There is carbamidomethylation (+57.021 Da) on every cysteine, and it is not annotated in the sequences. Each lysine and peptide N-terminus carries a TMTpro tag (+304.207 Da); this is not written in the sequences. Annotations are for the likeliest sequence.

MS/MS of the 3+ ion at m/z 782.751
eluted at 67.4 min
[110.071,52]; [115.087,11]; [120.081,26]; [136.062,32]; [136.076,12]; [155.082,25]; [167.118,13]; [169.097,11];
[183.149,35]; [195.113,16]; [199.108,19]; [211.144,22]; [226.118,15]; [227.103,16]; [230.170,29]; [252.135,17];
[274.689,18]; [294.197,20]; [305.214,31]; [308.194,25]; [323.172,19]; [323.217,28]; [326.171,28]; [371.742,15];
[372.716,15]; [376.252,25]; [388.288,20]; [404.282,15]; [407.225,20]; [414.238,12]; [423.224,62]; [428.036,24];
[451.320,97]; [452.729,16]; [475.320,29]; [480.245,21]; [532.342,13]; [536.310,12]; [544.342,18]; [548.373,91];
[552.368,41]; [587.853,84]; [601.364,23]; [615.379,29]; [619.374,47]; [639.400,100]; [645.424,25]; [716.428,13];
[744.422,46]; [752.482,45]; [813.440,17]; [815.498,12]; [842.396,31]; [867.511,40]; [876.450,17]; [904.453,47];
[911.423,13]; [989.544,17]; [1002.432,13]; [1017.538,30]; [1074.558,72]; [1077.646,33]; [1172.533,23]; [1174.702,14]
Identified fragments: 155.08: GP internal, 167.12: PP-CO internal, 183.15: PL-CO internal, 195.11: PP internal, 211.14: PL internal, 252.14: GPP internal, 305.21: tag ion, 326.17: PLD internal, 376.25: b1+, 423.22: PPLD internal, 451.32: y1+, 475.32: b2+, 536.31: PPLDI internal, 544.34: b3-H3PO4+, 552.37: y2+, 587.85: y8++, 615.38: b4-H3PO4+, 639.40: y3+, 744.42: b5-H3PO4+, 752.48: y4+, 842.40: b5+, 867.51: y5+, 904.45: b6-H3PO4+, 1002.43: b6+, 1017.54: b7-H3PO4+, 1074.56: b8-H3PO4+, 1077.65: y7+, 1172.53: b8+, 1174.70: y8+
Sequence: AVS(+79.97)AECLGPPLDISTK
Est. probability: 0.99
Modifications: phosphorylation on S3
Calculated monoisotopic mass: 2345.2199 Da
Explained intensity: 58%
Cleavages seen: 11 of 15
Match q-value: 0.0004
Source protein: Kinesin-like protein KIF21B (KIF21B, O75037)
Position in protein: 1147-1162

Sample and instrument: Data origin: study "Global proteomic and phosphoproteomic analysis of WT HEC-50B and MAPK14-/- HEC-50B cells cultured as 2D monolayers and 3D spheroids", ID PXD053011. Sample species: Homo sapiens. Conditions of this sample: strain: HEC-50B; material: cells; time: 12 days culture; extract: phosphopeptides (Fe-NTA enrichment); mixed conditions: wild type and MAPK14 knockout, 2D monolayer and 3D spheroid; fraction: 2. Proteins were digested with trypsin. Peptides were fragmented with HCD and the spectra were recorded on Orbitrap Exploris 480.